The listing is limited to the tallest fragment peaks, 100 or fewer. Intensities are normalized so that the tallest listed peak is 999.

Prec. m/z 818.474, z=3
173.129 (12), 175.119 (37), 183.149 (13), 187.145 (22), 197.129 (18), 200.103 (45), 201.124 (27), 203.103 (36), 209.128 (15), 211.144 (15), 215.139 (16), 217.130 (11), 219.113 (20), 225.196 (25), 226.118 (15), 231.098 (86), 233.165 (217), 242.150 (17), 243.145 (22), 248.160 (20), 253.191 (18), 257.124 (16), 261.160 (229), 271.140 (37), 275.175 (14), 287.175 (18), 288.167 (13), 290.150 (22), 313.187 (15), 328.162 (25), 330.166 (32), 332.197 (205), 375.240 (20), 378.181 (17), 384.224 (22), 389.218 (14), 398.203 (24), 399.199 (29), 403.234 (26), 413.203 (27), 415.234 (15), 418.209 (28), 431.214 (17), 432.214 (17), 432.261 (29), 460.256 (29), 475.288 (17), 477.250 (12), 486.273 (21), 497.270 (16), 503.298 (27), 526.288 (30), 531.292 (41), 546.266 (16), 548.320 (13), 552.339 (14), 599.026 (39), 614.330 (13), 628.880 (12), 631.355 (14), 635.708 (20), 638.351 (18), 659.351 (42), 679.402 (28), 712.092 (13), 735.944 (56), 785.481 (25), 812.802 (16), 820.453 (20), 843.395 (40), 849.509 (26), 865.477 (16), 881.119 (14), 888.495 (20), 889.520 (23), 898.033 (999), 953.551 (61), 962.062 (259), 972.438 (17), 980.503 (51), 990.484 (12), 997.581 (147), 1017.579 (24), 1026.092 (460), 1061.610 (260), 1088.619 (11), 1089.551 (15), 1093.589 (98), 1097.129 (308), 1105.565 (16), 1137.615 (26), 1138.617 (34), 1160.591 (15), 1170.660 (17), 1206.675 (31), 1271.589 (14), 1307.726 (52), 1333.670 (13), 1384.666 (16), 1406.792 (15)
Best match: LFAAGAQPQVLTLVRPISYPVGR - 0.99
Modified residues: none
Theoretical neutral mass: 2452.3954 Da
Bond coverage: 14 of 22
Precursor neutral mass: 2452.400 Da
Order not fixed by the main ion series: L13-R15, P16-G22
Fragment ions: int IS-CO at 173.129, y1 at 175.119, int PI-CO at 183.149, int LT-CO at 187.145, int PV at 197.129, int AQ at 200.103, int IS at 201.124, int PI at 211.144, int LT at 215.139, int FA at 219.113, int QP at 226.118, a2 at 233.165, int GAQ at 257.124, b2 at 261.160, int AAGA at 271.140, int FAA at 290.150, int AGAQ at 328.162, b3 at 332.197, a4 at 375.240, b4 at 403.234, a5 at 432.261, b5 at 460.256, a6 at 503.298, b6 at 531.292, y11++ at 628.880, a7 at 631.355, b7 at 659.351, y12++ at 679.402, y13++ at 735.944, y14++ at 785.481, parent-NH3+++ at 812.802, y15++ at 849.509, y8 at 888.495, y16-NH3++ at 889.520, y16++ at 898.033, y17-NH3++ at 953.551, y17++ at 962.062, y18++ at 997.581, y19-NH3++ at 1017.579, y19++ at 1026.092, y20++ at 1061.610, y21-NH3++ at 1088.619, y21++ at 1097.129, y22++ at 1170.660

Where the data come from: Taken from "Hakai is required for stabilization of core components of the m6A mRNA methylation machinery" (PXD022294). Species of origin: Drosophila melanogaster. The sample: strain: S2R+; material: cells; genotype: control knockdown (lacZ dsRNA). Digested with trypsin. Setup: Q Exactive Plus, HCD.